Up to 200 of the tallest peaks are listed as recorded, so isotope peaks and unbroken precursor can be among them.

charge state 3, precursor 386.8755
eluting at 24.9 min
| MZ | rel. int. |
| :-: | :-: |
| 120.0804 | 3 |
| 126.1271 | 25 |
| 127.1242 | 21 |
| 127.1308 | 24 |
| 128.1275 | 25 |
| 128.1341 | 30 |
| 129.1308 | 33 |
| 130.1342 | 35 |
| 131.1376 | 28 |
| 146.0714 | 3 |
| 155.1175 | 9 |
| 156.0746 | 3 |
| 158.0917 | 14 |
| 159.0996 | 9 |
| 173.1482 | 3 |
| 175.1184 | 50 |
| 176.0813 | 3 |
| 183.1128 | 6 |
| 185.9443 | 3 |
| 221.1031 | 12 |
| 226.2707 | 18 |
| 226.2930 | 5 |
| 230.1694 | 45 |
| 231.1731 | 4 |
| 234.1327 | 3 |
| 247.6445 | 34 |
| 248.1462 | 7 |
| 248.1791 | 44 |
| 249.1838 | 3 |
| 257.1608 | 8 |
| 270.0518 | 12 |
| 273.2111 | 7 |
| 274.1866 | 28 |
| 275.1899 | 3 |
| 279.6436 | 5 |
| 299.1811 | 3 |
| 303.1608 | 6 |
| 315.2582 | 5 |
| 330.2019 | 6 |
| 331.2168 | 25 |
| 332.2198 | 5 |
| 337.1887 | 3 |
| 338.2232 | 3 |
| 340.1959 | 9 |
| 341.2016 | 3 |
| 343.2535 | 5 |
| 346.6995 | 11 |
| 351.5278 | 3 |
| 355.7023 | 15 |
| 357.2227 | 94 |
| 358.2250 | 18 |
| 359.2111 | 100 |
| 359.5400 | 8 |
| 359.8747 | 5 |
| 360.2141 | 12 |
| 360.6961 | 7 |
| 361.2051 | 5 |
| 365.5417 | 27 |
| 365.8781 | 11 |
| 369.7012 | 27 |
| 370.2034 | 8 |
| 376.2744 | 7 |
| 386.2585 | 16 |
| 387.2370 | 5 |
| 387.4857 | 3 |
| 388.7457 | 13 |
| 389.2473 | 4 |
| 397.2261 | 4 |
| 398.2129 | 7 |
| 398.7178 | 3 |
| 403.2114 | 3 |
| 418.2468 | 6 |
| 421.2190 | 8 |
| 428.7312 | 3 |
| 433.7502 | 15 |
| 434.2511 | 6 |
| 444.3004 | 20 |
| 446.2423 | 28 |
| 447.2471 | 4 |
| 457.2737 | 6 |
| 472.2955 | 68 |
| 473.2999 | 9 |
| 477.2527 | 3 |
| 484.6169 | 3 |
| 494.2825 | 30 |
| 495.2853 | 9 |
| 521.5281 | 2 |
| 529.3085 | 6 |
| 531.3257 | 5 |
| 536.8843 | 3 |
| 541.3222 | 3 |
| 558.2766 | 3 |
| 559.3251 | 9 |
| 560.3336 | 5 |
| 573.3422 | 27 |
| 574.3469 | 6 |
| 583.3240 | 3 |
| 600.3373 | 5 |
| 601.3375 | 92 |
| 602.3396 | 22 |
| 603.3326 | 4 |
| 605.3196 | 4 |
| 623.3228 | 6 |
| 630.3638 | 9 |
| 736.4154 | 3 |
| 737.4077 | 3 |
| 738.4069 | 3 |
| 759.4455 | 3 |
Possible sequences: {"(+229.16)-ELEHM(+15.99)VR": "99%"}
Modifications: a TMT 6/10/11-plex tag on the N-terminus and oxidation on M5
Theoretical neutral mass: 1157.6066 Da
Mass error: -1.6 ppm
Explained intensity: 71%
Bond coverage: 6 of 6
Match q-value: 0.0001
Source protein: D-aminoacyl-tRNA deacylase 1 (DTD1, Q8TEA8)
Taxon: Homo sapiens
Ion assignments: 126.1271 is reporter ion, 127.1242 is reporter ion, 127.1308 is reporter ion, 128.1275 is reporter ion, 128.1341 is reporter ion, 129.1308 is reporter ion, 130.1342 is reporter ion, 131.1376 is reporter ion, 158.0917 is y1-NH3, 175.1184 is y1, 230.1694 is tag ion, 231.1731 is tag ion M+1, 247.6445 is y4-CH4SO++, 248.1462 is y4-CH4SO++ M+1, 257.1608 is y2-NH3, 274.1866 is y2, 275.1899 is y2 M+1, 279.6436 is y4++, 331.2168 is a1, 332.2198 is a1 M+1, 357.2227 is y3-CH4SO, 358.2250 is y3-CH4SO M+1, 359.2111 is b1, 360.2141 is b1 M+1, 360.6961 is b4-H2O++, 365.5417 is p-CH4SO+++, 365.8781 is p-CH4SO+++ M+1, 369.7012 is b4++, 370.2034 is b4++ M+1, 403.2114 is y3-H2O, 421.2190 is y3, 444.3004 is a2, 472.2955 is b2, 473.2999 is b2 M+1, 494.2825 is y4-CH4SO, 495.2853 is y4-CH4SO M+1, 558.2766 is y4, 573.3422 is a3, 574.3469 is a3 M+1, 583.3240 is b3-H2O, 601.3375 is b3, 602.3396 is b3 M+1, 623.3228 is y5-CH4SO

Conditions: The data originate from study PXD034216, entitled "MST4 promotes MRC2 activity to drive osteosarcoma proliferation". Biological source: Homo sapiens. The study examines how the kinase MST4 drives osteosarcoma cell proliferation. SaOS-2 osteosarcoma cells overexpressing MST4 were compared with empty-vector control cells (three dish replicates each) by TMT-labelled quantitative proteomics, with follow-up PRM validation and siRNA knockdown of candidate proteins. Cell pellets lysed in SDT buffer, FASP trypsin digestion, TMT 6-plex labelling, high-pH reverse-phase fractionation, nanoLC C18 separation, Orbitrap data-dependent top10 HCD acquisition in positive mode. Sample conditions: strain: SaOS-2; material: osteosarcoma cells; tmt mix: MST4 overexpression and empty vector control, three replicates each. Protein digestion was performed with trypsin. MS2 spectra: HCD, acquired on Orbitrap Fusion.